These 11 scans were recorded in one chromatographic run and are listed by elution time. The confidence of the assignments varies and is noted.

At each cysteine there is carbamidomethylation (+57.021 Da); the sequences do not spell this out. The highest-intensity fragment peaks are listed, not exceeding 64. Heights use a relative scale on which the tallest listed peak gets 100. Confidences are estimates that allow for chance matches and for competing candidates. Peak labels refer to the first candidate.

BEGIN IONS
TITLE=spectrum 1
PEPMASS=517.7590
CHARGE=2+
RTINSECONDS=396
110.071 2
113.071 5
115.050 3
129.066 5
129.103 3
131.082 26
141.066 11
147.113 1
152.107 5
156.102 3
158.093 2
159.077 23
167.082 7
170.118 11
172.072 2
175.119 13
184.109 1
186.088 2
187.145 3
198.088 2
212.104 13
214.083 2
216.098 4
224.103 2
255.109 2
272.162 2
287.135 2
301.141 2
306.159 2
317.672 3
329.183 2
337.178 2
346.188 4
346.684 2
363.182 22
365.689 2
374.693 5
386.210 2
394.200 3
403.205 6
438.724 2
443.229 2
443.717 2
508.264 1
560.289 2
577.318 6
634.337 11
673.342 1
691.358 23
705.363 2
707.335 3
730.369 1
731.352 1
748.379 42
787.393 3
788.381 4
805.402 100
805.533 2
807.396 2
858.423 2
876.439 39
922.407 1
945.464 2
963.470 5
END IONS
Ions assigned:
| m/z | ion |
|---|---|
| 175.119 | y1 +R |
| 306.159 | y2 +M |
| 363.182 | y3 +G |
| 577.318 | y4 +K[hydroxyisobutyryl] |
| 634.337 | y5 +G |
| 317.672 | y5++ |
| 691.358 | y6 +G |
| 748.379 | y7 +G |
| 374.693 | y7++ |
| 805.402 | y8 +G |
| 403.205 | y8++ |
| 876.439 | y9 +A |
| 438.724 | y9++ |
| 963.470 | y10 +S |
| 159.077 | b2 +AS |
| 287.135 | b4 +AG |
| 158.093 | y1-NH3 |
| 560.289 | y4-NH3 |
| 731.352 | y7-NH3 |
| 788.381 | y8-NH3 |
| 945.464 | y10-H2O |
| 141.066 | b2-H2O |
| 212.104 | b3-H2O |
| 131.082 | a2 |
| 115.050 | internal GG |
| 129.066 | internal AG |
| 172.072 | internal GGG |
| 186.088 | internal AGG |
| 198.088 | internal SAG-H2O |
| 216.098 | internal SAG |
| 272.162 | internal GK[hydroxyisobutyryl] |
| 329.183 | internal GGK[hydroxyisobutyryl] |
Top candidate: ASAGGGGK[hydroxyisobutyryl]GMR [90%]
PTMs: hydroxyisobutyrylation on K8
Calculated monoisotopic mass: 1033.4975 Da
Mass error: +5.8 ppm
Explained intensity: 81%
Neutral mass: 1033.503 Da
Order taken from the database: none

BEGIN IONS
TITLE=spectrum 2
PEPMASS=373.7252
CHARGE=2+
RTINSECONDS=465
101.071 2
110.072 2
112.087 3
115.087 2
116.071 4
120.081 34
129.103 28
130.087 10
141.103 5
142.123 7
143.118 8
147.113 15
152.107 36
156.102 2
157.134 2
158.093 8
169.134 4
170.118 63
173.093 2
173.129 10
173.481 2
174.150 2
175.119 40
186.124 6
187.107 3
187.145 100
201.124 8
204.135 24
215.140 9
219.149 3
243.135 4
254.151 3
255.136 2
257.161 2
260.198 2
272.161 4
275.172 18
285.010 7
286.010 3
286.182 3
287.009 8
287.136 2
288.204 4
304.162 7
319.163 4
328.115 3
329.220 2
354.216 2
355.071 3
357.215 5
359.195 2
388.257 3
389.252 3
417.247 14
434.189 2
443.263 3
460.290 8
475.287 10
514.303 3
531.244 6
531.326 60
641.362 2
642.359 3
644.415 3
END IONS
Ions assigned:
| m/z | ion |
|---|---|
| 147.113 | y1 +K |
| 204.135 | y2 +G |
| 275.172 | y3 +A |
| 388.257 | y4 +L |
| 475.287 | y5 +S |
| 272.161 | b2 +GK[hydroxyisobutyryl] |
| 359.195 | b3 +S |
| 129.103 | y1-H2O |
| 130.087 | y1-NH3 |
| 186.124 | y2-H2O |
| 187.107 | y2-NH3 |
| 257.161 | y3-H2O |
| 254.151 | b2-H2O |
| 255.136 | b2-NH3 |
Top candidate: GK[hydroxyisobutyryl]SLAGK [40%]; another sequence or form [60%]
Neutral mass: 745.436 Da

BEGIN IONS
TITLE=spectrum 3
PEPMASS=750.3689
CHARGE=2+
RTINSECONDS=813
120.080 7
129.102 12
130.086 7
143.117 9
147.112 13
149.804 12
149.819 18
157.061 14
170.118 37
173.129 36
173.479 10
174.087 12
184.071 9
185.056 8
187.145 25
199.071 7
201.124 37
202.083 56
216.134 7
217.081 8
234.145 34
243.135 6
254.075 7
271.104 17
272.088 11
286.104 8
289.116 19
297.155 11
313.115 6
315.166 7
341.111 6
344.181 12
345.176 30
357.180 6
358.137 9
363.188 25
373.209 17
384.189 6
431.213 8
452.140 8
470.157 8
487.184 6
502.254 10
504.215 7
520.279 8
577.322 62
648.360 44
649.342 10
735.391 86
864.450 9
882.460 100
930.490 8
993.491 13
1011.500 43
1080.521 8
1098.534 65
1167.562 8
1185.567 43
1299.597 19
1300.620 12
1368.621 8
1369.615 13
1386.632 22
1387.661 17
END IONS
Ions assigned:
| m/z | ion |
|---|---|
| 147.112 | y1 +K |
| 234.145 | y2 +S |
| 363.188 | y3 +E |
| 577.322 | y4 +K[hydroxyisobutyryl] |
| 648.360 | y5 +A |
| 735.391 | y6 +S |
| 882.460 | y7 +F |
| 1011.500 | y8 +E |
| 1098.534 | y9 +S |
| 1185.567 | y10 +S |
| 1299.597 | y11 +N |
| 1386.632 | y12 +S |
| 201.124 | b2 +IS |
| 315.166 | b3 +N |
| 129.102 | y1-H2O |
| 130.086 | y1-NH3 |
| 216.134 | y2-H2O |
| 345.176 | y3-H2O |
| 864.450 | y7-H2O |
| 993.491 | y8-H2O |
| 1080.521 | y9-H2O |
| 1167.562 | y10-H2O |
| 1368.621 | y12-H2O |
| 1369.615 | y12-NH3 |
| 297.155 | b3-H2O |
| 384.189 | b4-H2O |
| 173.129 | a2 |
| 174.087 | internal SN-CO |
| 184.071 | internal SN-H2O |
| 199.071 | internal SE-H2O |
| 202.083 | internal SN |
| 217.081 | internal SE |
| 271.104 | internal SNS-H2O |
| 289.116 | internal SNS |
| 344.181 | internal K[hydroxyisobutyryl]E |
| 373.209 | internal SAK[hydroxyisobutyryl] |
| 431.213 | internal K[hydroxyisobutyryl]ES |
| 502.254 | internal SAK[hydroxyisobutyryl]E |
| 520.279 | internal FSAK[hydroxyisobutyryl] |
| 120.080 | immonium F |
Top candidate: ISNSSEFSAK[hydroxyisobutyryl]ESK [90%]
PTMs: hydroxyisobutyrylation on K10
Calculated monoisotopic mass: 1498.7151 Da
Mass error: +5.4 ppm
Explained intensity: 78%
Neutral mass: 1498.723 Da
Order taken from the database: none

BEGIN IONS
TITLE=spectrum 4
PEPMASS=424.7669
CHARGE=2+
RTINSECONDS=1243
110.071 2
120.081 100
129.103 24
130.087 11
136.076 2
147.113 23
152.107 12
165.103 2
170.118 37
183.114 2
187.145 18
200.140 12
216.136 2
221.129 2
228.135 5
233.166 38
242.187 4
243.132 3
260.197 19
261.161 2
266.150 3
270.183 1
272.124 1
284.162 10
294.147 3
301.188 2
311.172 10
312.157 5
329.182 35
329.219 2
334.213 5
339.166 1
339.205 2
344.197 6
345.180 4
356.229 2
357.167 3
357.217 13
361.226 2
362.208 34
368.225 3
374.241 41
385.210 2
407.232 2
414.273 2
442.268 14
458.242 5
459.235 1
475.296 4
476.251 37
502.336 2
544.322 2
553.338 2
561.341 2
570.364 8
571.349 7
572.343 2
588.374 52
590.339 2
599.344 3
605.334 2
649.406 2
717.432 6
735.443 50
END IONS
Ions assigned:
| m/z | ion |
|---|---|
| 147.113 | y1 +K |
| 260.197 | y2 +I |
| 588.374 | y5 +INT |
| 261.161 | b2 +FL |
| 374.241 | b3 +I |
| 129.103 | y1-H2O |
| 130.087 | y1-NH3 |
| 242.187 | y2-H2O |
| 570.364 | y5-H2O |
| 571.349 | y5-NH3 |
| 233.166 | a2 |
| 200.140 | internal IN-CO |
| 228.135 | internal IN |
| 311.172 | internal INT-H2O |
| 329.182 | internal INT |
| 442.268 | internal LINT |
| 120.081 | immonium F |
Top candidate: FLINTIK [50%]; LFIGGK[hydroxyisobutyryl]K [10%]; another sequence or form [40%]
The fragments do not clearly separate these candidates.
Neutral mass: 847.519 Da

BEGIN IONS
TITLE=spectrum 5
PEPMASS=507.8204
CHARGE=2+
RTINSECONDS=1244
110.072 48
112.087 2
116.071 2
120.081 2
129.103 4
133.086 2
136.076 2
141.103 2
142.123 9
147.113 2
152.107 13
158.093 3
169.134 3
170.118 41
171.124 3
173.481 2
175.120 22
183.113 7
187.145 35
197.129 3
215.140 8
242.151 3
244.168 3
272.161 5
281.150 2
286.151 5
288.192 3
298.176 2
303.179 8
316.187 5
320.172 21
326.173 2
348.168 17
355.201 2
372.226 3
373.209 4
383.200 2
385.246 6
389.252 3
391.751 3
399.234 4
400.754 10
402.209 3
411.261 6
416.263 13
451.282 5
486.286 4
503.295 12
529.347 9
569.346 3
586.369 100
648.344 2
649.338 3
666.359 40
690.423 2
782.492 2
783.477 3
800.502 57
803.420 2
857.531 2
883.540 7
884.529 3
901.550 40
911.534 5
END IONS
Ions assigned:
| m/z | ion |
|---|---|
| 175.120 | y1 +R |
| 303.179 | y2 +Q |
| 416.263 | y3 +L |
| 529.347 | y4 +L |
| 586.369 | y5 +G |
| 800.502 | y6 +K[hydroxyisobutyryl] |
| 400.754 | y6++ |
| 901.550 | y7 +T |
| 451.282 | y7++ |
| 215.140 | b2 +IT |
| 158.093 | y1-NH3 |
| 286.151 | y2-NH3 |
| 399.234 | y3-NH3 |
| 569.346 | y5-NH3 |
| 783.477 | y6-NH3 |
| 883.540 | y7-H2O |
| 884.529 | y7-NH3 |
| 197.129 | b2-H2O |
| 411.261 | b3-H2O |
| 187.145 | a2 |
| 242.151 | internal LQ |
| 244.168 | internal K[hydroxyisobutyryl]G-CO |
| 272.161 | internal K[hydroxyisobutyryl]G |
| 288.192 | internal TK[hydroxyisobutyryl]-CO |
| 298.176 | internal TK[hydroxyisobutyryl]-H2O |
| 316.187 | internal TK[hydroxyisobutyryl] |
| 355.201 | internal TK[hydroxyisobutyryl]G-H2O |
| 373.209 | internal TK[hydroxyisobutyryl]G |
| 385.246 | internal K[hydroxyisobutyryl]GL |
| 112.087 | immonium R-NH3 |
Top candidate: ITK[hydroxyisobutyryl]GLLQR [90%]
PTMs: hydroxyisobutyrylation on K3
Calculated monoisotopic mass: 1013.6233 Da
Mass error: +2.9 ppm
Explained intensity: 59%
Neutral mass: 1013.626 Da
Order taken from the database: none

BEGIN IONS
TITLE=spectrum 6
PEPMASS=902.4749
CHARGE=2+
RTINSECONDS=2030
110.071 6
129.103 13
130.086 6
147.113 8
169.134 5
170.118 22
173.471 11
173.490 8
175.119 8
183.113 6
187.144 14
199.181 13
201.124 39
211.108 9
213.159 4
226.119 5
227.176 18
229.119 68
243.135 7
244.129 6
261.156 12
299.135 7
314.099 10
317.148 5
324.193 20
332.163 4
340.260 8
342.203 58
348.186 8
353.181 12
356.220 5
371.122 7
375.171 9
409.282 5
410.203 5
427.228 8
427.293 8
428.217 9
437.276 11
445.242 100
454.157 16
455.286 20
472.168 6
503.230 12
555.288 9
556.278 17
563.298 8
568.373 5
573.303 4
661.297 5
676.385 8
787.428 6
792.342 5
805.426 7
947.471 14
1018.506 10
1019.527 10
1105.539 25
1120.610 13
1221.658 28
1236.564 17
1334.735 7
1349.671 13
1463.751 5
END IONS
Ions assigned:
| m/z | ion |
|---|---|
| 147.113 | y1 +K |
| 261.156 | y2 +N |
| 348.186 | y3 +S |
| 445.242 | y4 +P |
| 573.303 | y5 +Q |
| 787.428 | y6 +K[hydroxyisobutyryl] |
| 947.471 | y7 +C |
| 1018.506 | y8 +A |
| 1105.539 | y9 +S |
| 1236.564 | y10 +M |
| 1349.671 | y11 +L |
| 229.119 | b2 +EV |
| 342.203 | b3 +L |
| 455.286 | b4 +L |
| 568.373 | b5 +L |
| 129.103 | y1-H2O |
| 130.086 | y1-NH3 |
| 244.129 | y2-NH3 |
| 427.228 | y4-H2O |
| 428.217 | y4-NH3 |
| 555.288 | y5-H2O |
| 556.278 | y5-NH3 |
| 211.108 | b2-H2O |
| 324.193 | b3-H2O |
| 437.276 | b4-H2O |
| 201.124 | a2 |
| 427.293 | a4 |
| 199.181 | internal LL-CO |
| 213.159 | internal VL |
| 226.119 | internal QP |
| 227.176 | internal LL |
| 299.135 | internal PSN |
| 332.163 | internal LMS |
| 340.260 | internal LLL |
| 375.171 | internal CK[hydroxyisobutyryl] |
| 503.230 | internal CK[hydroxyisobutyryl]Q |
Top candidate: EVLLLMSACK[hydroxyisobutyryl]QPSNK [90%]
PTMs: hydroxyisobutyrylation on K10
Calculated monoisotopic mass: 1802.9270 Da
Mass error: +4.5 ppm
Explained intensity: 71%
Neutral mass: 1802.935 Da
Order taken from the database: E1-V2

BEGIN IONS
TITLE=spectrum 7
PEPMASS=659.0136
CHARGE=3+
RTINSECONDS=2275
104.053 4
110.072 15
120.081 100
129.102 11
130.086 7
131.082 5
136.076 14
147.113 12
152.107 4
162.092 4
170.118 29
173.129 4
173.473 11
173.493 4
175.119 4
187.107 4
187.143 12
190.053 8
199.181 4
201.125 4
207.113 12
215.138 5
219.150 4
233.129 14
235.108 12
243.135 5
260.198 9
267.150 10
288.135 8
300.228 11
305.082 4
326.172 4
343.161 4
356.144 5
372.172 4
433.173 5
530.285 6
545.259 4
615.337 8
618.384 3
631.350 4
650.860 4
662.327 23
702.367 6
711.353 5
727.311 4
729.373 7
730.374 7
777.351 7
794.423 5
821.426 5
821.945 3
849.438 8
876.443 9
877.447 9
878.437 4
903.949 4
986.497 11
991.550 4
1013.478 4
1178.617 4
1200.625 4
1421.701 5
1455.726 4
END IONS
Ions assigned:
| m/z | ion |
|---|---|
| 147.113 | y1 +K |
| 260.198 | y2 +L |
| 615.337 | y5 +PEE |
| 702.367 | y6 +S |
| 849.438 | y7 +F |
| 986.497 | y8 +H |
| 1200.625 | y9 +K[hydroxyisobutyryl] |
| 821.426 | y13++ |
| 235.108 | b2 +FS |
| 729.373 | b12++ |
| 129.102 | y1-H2O |
| 130.086 | y1-NH3 |
| 207.113 | a2 |
| 343.161 | internal NLD |
| 356.144 | internal PEE |
| 110.072 | immonium H |
| 120.081 | immonium F |
Top candidate: FSVNLDVK[hydroxyisobutyryl]HFSPEELK [90%]
PTMs: hydroxyisobutyrylation on K8
Calculated monoisotopic mass: 1974.0098 Da
Mass error: +4.6 ppm
Explained intensity: 43%
Neutral mass: 1974.019 Da
Order taken from the database: F1-S2, N4-V7

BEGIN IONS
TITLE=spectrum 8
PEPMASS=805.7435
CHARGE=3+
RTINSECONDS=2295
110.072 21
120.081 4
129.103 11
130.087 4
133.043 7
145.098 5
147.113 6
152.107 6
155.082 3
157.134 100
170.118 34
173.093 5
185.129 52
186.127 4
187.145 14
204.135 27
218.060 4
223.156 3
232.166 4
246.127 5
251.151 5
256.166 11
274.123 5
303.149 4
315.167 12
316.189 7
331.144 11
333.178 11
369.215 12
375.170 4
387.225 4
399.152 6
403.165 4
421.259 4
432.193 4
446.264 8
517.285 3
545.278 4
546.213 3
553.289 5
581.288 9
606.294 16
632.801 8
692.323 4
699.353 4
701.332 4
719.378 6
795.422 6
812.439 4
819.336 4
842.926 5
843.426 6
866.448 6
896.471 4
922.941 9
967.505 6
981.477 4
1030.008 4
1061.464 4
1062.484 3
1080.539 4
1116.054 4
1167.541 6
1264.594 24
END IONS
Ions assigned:
| m/z | ion |
|---|---|
| 147.113 | y1 +K |
| 204.135 | y2 +G |
| 333.178 | y3 +E |
| 446.264 | y4 +L |
| 606.294 | y5 +C |
| 719.378 | y6 +L |
| 866.448 | y7 +F |
| 981.477 | y8 +D |
| 1167.541 | y10 +GE |
| 1264.594 | y11 +P |
| 632.801 | y11++ |
| 701.332 | y12++ +H |
| 842.926 | y15++ +GIL |
| 922.941 | y16++ +C |
| 1030.008 | y17++ +K[hydroxyisobutyryl] |
| 1080.539 | y18++ +T |
| 1116.054 | y19++ +A |
| 185.129 | b2 +AI |
| 256.166 | b3 +A |
| 129.103 | y1-H2O |
| 130.087 | y1-NH3 |
| 315.167 | y3-H2O |
| 692.323 | y12-H2O++ |
| 896.471 | b16-H2O++ |
| 157.134 | a2 |
| 145.098 | internal AT-CO |
| 155.082 | internal PG |
| 173.093 | internal AT |
| 218.060 | internal CG |
| 223.156 | internal LH-CO |
| 246.127 | internal LC-CO |
| 251.151 | internal LH |
| 274.123 | internal LC |
| 316.189 | internal TK[hydroxyisobutyryl] |
| 331.144 | internal CGI |
| 369.215 | internal ATK[hydroxyisobutyryl]-H2O |
| 375.170 | internal K[hydroxyisobutyryl]C |
| 387.225 | internal ATK[hydroxyisobutyryl] |
| 399.152 | internal PGED |
| 403.165 | internal CLE |
| 421.259 | internal GILH |
| 432.193 | internal K[hydroxyisobutyryl]CG |
| 545.278 | internal K[hydroxyisobutyryl]CGI |
| 110.072 | immonium H |
| 120.081 | immonium F |
| 133.043 | immonium C(cam) |
| 843.426 | y15++ isotope |
Top candidate: AIATK[hydroxyisobutyryl]CGILHPGEDFLCLEGK [90%]
PTMs: hydroxyisobutyrylation on K5
Calculated monoisotopic mass: 2414.1974 Da
Mass error: +4.7 ppm
Explained intensity: 81%
Neutral mass: 2414.209 Da
Order taken from the database: A1-I2, G7-L9, G12-E13

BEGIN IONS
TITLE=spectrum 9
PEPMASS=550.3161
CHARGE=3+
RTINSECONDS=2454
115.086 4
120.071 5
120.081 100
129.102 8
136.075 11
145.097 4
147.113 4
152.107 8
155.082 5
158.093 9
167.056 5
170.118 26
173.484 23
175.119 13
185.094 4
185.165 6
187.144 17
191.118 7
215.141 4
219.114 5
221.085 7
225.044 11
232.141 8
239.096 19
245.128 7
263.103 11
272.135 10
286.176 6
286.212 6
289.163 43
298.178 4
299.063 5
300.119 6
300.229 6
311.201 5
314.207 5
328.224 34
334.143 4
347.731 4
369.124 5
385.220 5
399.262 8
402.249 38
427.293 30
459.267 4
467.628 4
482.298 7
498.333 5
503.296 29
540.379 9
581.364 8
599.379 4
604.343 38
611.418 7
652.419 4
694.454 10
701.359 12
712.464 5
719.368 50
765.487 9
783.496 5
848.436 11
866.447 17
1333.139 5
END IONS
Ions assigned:
| m/z | ion |
|---|---|
| 175.119 | y1 +R |
| 232.141 | y2 +G |
| 289.163 | y3 +G |
| 402.249 | y4 +L |
| 503.296 | y5 +T |
| 604.343 | y6 +T |
| 719.368 | y7 +D |
| 866.447 | y8 +F |
| 328.224 | b2 +LK[hydroxyisobutyryl] |
| 427.293 | b3 +V |
| 540.379 | b4 +L |
| 611.418 | b5 +A |
| 712.464 | b6 +T |
| 783.496 | b7 +A |
| 158.093 | y1-NH3 |
| 272.135 | y3-NH3 |
| 385.220 | y4-NH3 |
| 701.359 | y7-H2O |
| 848.436 | y8-H2O |
| 311.201 | b2-NH3 |
| 694.454 | b6-H2O |
| 347.731 | b6-H2O++ |
| 765.487 | b7-H2O |
| 300.229 | a2 |
| 187.144 | internal TL-CO |
| 191.118 | internal AF-CO |
| 215.141 | internal TL |
| 219.114 | internal AF |
| 263.103 | internal FD |
| 286.176 | internal LAT |
| 286.212 | internal K[hydroxyisobutyryl]V-CO |
| 314.207 | internal K[hydroxyisobutyryl]V |
| 334.143 | internal AFD |
| 498.333 | internal K[hydroxyisobutyryl]VLA |
| 120.081 | immonium F |
Top candidate: LK[hydroxyisobutyryl]VLATAFDTTLGGR [90%]
PTMs: hydroxyisobutyrylation on K2
Calculated monoisotopic mass: 1647.9196 Da
Mass error: +4.2 ppm
Explained intensity: 72%
Neutral mass: 1647.926 Da
Order taken from the database: L1-K2

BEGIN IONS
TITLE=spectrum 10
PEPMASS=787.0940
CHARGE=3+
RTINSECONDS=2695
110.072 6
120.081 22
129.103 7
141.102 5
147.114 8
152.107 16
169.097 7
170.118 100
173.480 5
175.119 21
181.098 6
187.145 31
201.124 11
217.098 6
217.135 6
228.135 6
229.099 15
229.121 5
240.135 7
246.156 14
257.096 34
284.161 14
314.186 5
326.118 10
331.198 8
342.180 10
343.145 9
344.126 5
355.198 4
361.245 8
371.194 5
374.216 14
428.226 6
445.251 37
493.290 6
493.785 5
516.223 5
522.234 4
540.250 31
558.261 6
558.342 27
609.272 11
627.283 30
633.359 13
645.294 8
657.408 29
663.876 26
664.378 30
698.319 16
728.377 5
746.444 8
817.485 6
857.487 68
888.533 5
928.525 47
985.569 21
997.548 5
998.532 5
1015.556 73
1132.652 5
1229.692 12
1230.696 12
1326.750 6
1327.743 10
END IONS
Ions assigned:
| m/z | ion |
|---|---|
| 147.114 | y1 +K |
| 361.245 | y2 +K[hydroxyisobutyryl] |
| 633.359 | y5 +GSQ |
| 746.444 | y6 +I |
| 817.485 | y7 +A |
| 985.569 | y9 +PA |
| 493.290 | y9++ |
| 1132.652 | y10 +F |
| 1229.692 | y11 +P |
| 1326.750 | y12 +P |
| 663.876 | y12++ |
| 228.135 | b2 +IN |
| 728.377 | b7 |
| 129.103 | y1-H2O |
| 120.081 | immonium F |
| 664.378 | y12++ isotope |
| 1230.696 | y11 isotope |
| 1327.743 | y12 isotope |
Top candidate: INCVAAVFSAPPFPAAIGSQK[hydroxyisobutyryl]K [85%]; another sequence or form [15%]
PTMs: hydroxyisobutyrylation on K21
Calculated monoisotopic mass: 2358.2406 Da
Mass error: +8.3 ppm
Explained intensity: 21%
Neutral mass: 2358.260 Da
Order taken from the database: I1-N2, C3-V7, F8-A10, P14-A15, G18-Q20

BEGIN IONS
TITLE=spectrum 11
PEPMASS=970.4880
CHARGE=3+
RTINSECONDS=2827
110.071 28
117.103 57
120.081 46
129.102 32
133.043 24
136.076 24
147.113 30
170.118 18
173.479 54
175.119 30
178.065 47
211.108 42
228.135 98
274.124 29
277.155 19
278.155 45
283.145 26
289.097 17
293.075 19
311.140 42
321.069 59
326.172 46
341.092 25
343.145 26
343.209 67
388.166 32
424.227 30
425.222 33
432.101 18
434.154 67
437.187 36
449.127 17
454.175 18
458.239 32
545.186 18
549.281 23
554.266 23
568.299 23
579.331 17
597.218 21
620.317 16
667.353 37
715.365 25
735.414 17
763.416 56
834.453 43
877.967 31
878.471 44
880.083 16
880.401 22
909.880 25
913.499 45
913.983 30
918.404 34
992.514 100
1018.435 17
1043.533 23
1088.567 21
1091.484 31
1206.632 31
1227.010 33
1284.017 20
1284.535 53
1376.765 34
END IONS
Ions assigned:
| m/z | ion |
|---|---|
| 147.113 | y1 +K |
| 278.155 | y2 +M |
| 425.222 | y3 +F |
| 554.266 | y4 +E |
| 667.353 | y5 +I |
| 992.514 | y8 +PLD |
| 1206.632 | y9 +K[hydroxyisobutyryl] |
| 1376.765 | y11 +GL |
| 877.967 | y15++ |
| 228.135 | b2 +VQ |
| 388.166 | b3 +C |
| 129.102 | y1-H2O |
| 211.108 | b2-NH3 |
| 326.172 | internal PLD |
| 424.227 | internal LYF |
| 434.154 | internal CCL |
| 437.187 | internal CLY |
| 449.127 | internal QCC |
| 549.281 | internal PSGHGL |
| 568.299 | internal PLDIE |
| 597.218 | internal CCLY |
| 715.365 | internal PLDIEF |
| 110.071 | immonium H |
| 120.081 | immonium F |
| 133.043 | immonium C(cam) |
| 136.076 | immonium Y |
| 878.471 | y15++ isotope |
Top candidate: VQCCLYFIAPSGHGLK[hydroxyisobutyryl]PLDIEFMK [40%]; another sequence or form [60%]
Neutral mass: 2908.442 Da

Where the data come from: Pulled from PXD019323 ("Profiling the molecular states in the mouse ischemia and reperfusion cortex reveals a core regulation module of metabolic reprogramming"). The origin of the sample is Mus musculus. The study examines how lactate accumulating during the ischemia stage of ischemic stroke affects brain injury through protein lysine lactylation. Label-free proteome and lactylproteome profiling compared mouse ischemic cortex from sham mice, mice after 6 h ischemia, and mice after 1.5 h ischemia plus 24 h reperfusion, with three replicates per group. Digestion of the proteins employed trypsin. Fragmentation by HCD; spectra measured on Q Exactive Plus.